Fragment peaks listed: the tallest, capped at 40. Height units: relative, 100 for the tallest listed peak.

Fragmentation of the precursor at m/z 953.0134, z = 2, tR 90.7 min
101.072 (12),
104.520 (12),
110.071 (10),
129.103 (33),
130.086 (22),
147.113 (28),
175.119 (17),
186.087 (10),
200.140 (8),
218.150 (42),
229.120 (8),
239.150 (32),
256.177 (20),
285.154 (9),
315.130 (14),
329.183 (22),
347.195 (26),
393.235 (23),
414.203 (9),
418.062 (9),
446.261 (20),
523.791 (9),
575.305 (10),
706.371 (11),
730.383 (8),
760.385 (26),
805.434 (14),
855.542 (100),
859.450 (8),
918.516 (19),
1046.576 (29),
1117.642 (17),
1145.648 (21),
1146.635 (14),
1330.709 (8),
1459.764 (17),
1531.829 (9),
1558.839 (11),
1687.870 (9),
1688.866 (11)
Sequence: VRHPSEVLQVGQEVEAK
Confidence in the match: 99%
Alternatives: none found
Modified residues: none
Elemental formula: C82H137N25O27
Monoisotopic mass: 1904.0116 Da
Error: +0.4 ppm
Backbone bonds with an ion: 12 of 16
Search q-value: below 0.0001
Measured neutral mass: 1904.012 Da
Residues the ladder does not order: V1-R2, P4-E6, G11-Q12
Peaks accounted for:
| m/z | ion |
|---|---|
| 101.072 | Imm-Q |
| 110.071 | Imm-H |
| 129.103 | y(1)-H2O |
| 130.086 | y(1)-NH3 |
| 147.113 | y(1) |
| 186.087 | int GQ |
| 200.140 | y(2)-H2O |
| 218.150 | y(2) |
| 229.120 | int EV |
| 239.150 | b(2)-NH3 |
| 256.177 | b(2) |
| 285.154 | int QVG |
| 315.130 | int GQE |
| 329.183 | y(3)-H2O |
| 347.195 | y(3) |
| 393.235 | b(3) |
| 446.261 | y(4) |
| 523.791 | b(9)(2+) |
| 575.305 | y(5) |
| 706.371 | b(6) |
| 730.383 | b(13)(2+) |
| 760.385 | y(7) |
| 805.434 | b(7) |
| 859.450 | y(8) |
| 918.516 | b(8) |
| 1046.576 | b(9) |
| 1117.642 | a(10) |
| 1145.648 | b(10) |
| 1330.709 | b(12) |
| 1459.764 | b(13) |
| 1558.839 | b(14) |
| 1687.870 | b(15) |
| 1688.866 | b(15) 13C |

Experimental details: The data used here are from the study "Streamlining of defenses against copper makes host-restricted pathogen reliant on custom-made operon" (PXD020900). Source species: Bordetella bronchiseptica. The study examines how Bordetella species cope with copper excess. Bacteria grown in Stainer-Scholte medium with or without 2 mM CuSO4 were analysed by shotgun proteomics of soluble and insoluble fractions to find copper-induced proteins. French press lysis; ultracentrifugation into soluble and insoluble fractions; short SDS-PAGE stacking, one gel slice per sample, in-gel trypsin digestion; nanoLC C18 500 mm, 170 min gradient; Q Exactive HCD top-15 DDA. Conditions of this sample: material: cells; medium: Stainer-Scholte medium. Enzyme used for proteolysis: trypsin. Instrument = Q Exactive.